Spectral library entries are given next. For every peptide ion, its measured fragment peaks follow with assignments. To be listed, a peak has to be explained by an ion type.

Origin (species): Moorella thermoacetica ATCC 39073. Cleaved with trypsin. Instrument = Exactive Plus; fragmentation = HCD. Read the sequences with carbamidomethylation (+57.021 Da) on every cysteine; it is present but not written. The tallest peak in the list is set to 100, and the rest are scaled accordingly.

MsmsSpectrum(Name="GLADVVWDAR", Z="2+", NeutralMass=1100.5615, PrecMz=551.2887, x=[86.097, 143.117, 157.133, 159.091, 171.112, 175.118, 185.128, 187.071, 242.149, 246.155, 286.137, 357.175, 361.182, 428.248, 456.242, 547.261, 646.328, 745.396, 860.423, 931.460], int=[100, 95, 5, 13, 62, 21, 5, 5, 12, 70, 9, 11, 8, 6, 6, 30, 48, 23, 24, 27], label=["immonium L/I", "a2", "internal LA-CO", "immonium W", "b2", "y1", "internal LA", "internal AD", "b3", "y2", "internal ADV", "b4", "y3", "a5", "b5", "y4", "y5", "y6", "y7", "y8"])
P(correct): 99%

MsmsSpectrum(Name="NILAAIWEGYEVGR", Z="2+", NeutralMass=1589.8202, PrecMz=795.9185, x=[136.075, 157.132, 159.091, 175.118, 185.127, 200.138, 228.133, 232.139, 256.164, 331.205, 341.216, 412.252, 455.293, 460.248, 466.262, 483.289, 596.371, 680.331, 809.372, 995.450, 1108.533, 1179.570, 1250.606, 1363.691], int=[19, 8, 5, 16, 8, 90, 72, 16, 12, 13, 44, 23, 8, 7, 15, 30, 5, 44, 32, 100, 44, 47, 56, 37], label=["immonium Y", "internal LA-CO", "immonium W", "y1", "internal LA", "a2", "b2", "y2", "internal LAA", "y3", "b3", "b4", "a5", "y4", "b5-NH3", "b5", "b6", "y6", "y7", "y8", "y9", "y10", "y11", "y12"])
P(correct): 99%

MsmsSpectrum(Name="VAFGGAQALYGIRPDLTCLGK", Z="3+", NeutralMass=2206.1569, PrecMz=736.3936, x=[171.112, 186.123, 204.134, 205.097, 257.124, 262.118, 317.218, 333.155, 477.249, 615.338, 691.379, 696.867, 753.409, 788.928, 844.443, 852.958, 888.478, 903.459, 916.986, 945.497, 1019.034, 1054.550, 1059.560, 1229.663, 1392.728, 1505.811], int=[62, 13, 41, 22, 13, 28, 18, 14, 17, 17, 19, 34, 42, 59, 21, 42, 17, 17, 39, 100, 43, 14, 14, 26, 28, 14], label=["b2", "y2-H2O", "y2", "internal FG", "internal GAQ", "internal FGG", "y3", "internal AFGG", "y4", "y11++", "y6", "y12++", "y13++", "y14++", "y15-NH3++", "y15++", "y16++", "y8", "y17++", "y18++", "y19++", "y20++", "y9", "y11", "y12", "y13"])
P(correct): 99%

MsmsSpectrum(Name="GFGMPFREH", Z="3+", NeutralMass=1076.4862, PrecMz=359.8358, x=[84.045, 104.053, 110.072, 112.087, 120.081, 156.077, 161.074, 177.102, 189.069, 205.097, 217.134, 245.127, 343.174, 401.229, 437.207, 441.219, 530.271, 588.289, 668.315, 685.341], int=[2, 5, 12, 3, 100, 7, 22, 71, 5, 7, 4, 3, 57, 3, 2, 4, 3, 14, 2, 32], label=["immonium E-H2O", "immonium M", "immonium H", "immonium R-NH3", "immonium F", "y1", "internal GM-CO", "a2", "internal GM", "b2", "internal PF-CO", "internal PF", "y5++", "internal PFR", "y7++", "y3", "internal PFRE", "y4", "y5-NH3", "y5"])
P(correct): 99%

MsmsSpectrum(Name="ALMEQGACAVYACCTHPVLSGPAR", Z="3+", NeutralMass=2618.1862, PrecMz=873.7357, x=[185.128, 233.095, 261.090, 316.168, 331.142, 389.148, 400.230, 445.211, 487.261, 600.347, 677.818, 713.338, 794.870, 796.467, 844.405, 879.922, 933.527, 959.938, 995.454, 1023.968, 1034.571, 1079.483, 1194.609, 1354.636, 1425.668, 1588.733], int=[34, 10, 26, 16, 10, 12, 12, 11, 22, 19, 12, 23, 51, 100, 22, 21, 21, 23, 12, 29, 13, 16, 16, 24, 30, 35], label=["b2", "internal ME-CO", "internal ME", "b3", "internal CAV", "internal MEQ", "y4", "b4", "y5", "y6", "y12++", "y13++", "y14++", "y8", "y15++", "y16++", "y9", "y17++", "y18++", "y19++", "y10", "y20-NH3++", "y11", "y12", "y13", "y14"])
P(correct): 99%